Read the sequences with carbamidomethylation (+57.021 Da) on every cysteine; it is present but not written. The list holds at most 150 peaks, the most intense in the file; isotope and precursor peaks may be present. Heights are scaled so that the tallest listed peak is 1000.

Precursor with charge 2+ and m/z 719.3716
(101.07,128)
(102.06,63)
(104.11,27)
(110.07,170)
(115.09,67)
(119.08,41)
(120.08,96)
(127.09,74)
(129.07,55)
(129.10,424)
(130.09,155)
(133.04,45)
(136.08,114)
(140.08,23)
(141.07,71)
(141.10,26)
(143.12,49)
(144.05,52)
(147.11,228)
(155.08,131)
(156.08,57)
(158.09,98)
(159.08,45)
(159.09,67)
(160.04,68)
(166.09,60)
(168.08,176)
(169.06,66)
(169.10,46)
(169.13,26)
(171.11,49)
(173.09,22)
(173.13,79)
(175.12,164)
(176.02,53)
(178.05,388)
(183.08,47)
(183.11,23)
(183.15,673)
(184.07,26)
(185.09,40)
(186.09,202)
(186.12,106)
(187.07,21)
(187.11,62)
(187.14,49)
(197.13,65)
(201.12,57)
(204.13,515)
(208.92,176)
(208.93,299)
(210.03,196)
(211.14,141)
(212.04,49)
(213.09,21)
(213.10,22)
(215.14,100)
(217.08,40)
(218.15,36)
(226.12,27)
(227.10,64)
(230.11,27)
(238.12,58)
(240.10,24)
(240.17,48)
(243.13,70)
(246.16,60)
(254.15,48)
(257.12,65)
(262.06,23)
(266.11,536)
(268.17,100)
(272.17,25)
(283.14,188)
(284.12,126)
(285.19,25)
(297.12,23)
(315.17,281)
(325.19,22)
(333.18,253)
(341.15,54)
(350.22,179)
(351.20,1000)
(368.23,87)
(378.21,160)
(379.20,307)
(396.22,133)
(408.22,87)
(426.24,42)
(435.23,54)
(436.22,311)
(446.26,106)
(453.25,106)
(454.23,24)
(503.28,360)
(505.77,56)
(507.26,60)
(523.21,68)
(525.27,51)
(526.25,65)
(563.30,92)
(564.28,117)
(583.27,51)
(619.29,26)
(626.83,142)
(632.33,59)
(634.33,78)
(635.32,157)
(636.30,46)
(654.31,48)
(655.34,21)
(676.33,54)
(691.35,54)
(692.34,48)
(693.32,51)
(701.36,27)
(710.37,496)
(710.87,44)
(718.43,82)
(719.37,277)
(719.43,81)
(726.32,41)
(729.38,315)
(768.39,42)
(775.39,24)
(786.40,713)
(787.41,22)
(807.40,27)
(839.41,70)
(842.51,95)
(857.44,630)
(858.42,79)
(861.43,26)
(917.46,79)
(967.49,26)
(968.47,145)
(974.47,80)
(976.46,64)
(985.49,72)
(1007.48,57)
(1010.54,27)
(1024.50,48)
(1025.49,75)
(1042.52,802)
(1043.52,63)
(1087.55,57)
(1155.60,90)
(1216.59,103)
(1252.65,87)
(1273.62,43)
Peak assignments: 1042.52 y11; 786.40 y8; 183.15 internal PI-CO; 857.44 y9; 266.11 b3-NH3; 204.13 y2; 710.37 precursor-H2O²⁺; 129.10 y1-H2O; 503.28 y5; 729.38 y7; 436.22 b5-NH3; 379.20 b4-NH3; 315.17 y3-H2O; 719.37 precursor²⁺; 333.18 y3; 147.11 y1; 186.09 b2; 283.14 b3; 168.08 b2-H2O; 378.21 b4-H2O; 635.32 b7-NH3; 130.09 y1-NH3; 968.47 y10-NH3; 626.83 y13²⁺; 211.14 internal PI; 396.22 b4; 155.08 internal GP; 101.07 a1; 284.12 internal GPE; 564.28 b6-NH3; 186.12 y2-H2O; 446.26 y4; 453.25 b5; 1216.59 b13-H2O; 268.17 internal GPI; 215.14 internal LE-CO; 158.09 a2; 563.30 b6-H2O; 1155.60 y12; 368.23 a4; 1252.65 y13; 974.47 b11-H2O; 634.33 b7-H2O; 1025.49 y11-NH3; 127.09 internal GP-CO; 985.49 y10; 243.13 internal LE; 169.06 b2-NH3; 526.25 internal PEGLE; 257.12 internal GQA; 227.10 internal PE; 1043.52 y11+i; 102.06 imm(E); 187.11 y2-NH3; 632.33 y6; 1087.55 b12-H2O; 129.07 internal AG; 435.23 b5-H2O; 341.15 internal GPEG; 691.35 b8-H2O; 583.27 internal PEGLEG; 171.11 internal IG; 143.12 internal IG-CO; 692.34 b8-NH3; 1024.50 y11-H2O; 159.08 internal EG-CO; 710.87 precursor-H2O²⁺+i; 1273.62 b14-H2O; 768.39 y8-H2O; 226.12 internal AGP; 967.49 y10-H2O; 325.19 internal GPIG; 787.41 y8+i; 655.34 y14²⁺; 187.07 internal EG
Ranked matches: {"QGPIGQAGPEGLEGK": 0.99}
Elemental formula: C61H100N18O22; Theoretical neutral mass: 1436.7260 Da; Intensity explained: 67%; Cleavages seen: 14 of 14; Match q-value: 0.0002; Observed mass: 1436.729 Da; Residues the ladder does not order: none

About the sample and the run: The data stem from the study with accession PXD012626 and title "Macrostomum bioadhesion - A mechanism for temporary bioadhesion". Species of origin: Macrostomum lignano. Experimental condition: strain: DV1; material: tail tissue; extract: deglycosylated. Proteins were proteolysed with trypsin. Fragment spectra were generated by HCD and measured on Q Exactive.